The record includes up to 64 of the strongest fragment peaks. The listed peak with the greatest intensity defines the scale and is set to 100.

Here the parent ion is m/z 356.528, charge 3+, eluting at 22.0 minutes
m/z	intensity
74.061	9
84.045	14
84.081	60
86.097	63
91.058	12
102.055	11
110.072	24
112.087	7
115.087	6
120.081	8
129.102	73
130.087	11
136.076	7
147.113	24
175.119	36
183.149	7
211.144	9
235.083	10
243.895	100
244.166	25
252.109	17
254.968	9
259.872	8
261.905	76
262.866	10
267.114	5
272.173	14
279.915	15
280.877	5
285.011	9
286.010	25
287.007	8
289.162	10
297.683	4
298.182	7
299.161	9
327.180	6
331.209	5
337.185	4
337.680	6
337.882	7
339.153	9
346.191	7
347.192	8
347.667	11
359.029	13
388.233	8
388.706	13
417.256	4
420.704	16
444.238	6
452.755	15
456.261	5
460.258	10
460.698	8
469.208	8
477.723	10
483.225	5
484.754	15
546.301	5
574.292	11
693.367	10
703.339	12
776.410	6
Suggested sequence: VKM[+15.9949]FENKR, 90%
Mods: oxidation on M3
Calculated monoisotopic mass: 1066.5594 Da
Matched intensity: 24%
Bond coverage: 6 of 7
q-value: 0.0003
Protein's organism: Homo sapiens
Order not shown by the fragments: N6-K7
Peak annotations: imm E-H2O (84.045), imm K-NH3 (84.081), imm E (102.055), imm R-NH3 (112.087), imm F (120.081), y(1) (175.119), b(2)-NH3 (211.144), y(5)++ (347.192), y(6)-CH4SO++ (388.706), y(3) (417.256), y(6)++ (420.704), y(7)-CH4SO++ (452.755), y(7)++ (484.754), y(4) (546.301), y(5) (693.367), y(6)-CH4SO (776.410)

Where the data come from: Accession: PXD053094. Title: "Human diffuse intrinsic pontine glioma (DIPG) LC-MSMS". Organism(s): Homo sapiens. Sample details: material: anti-Flag immunoprecipitate from whole-cell lysate; extract: Flag affinity pull-down, SDS-PAGE gel bands. The digest was prepared with trypsin. Acquired on Q Exactive HF with HCD.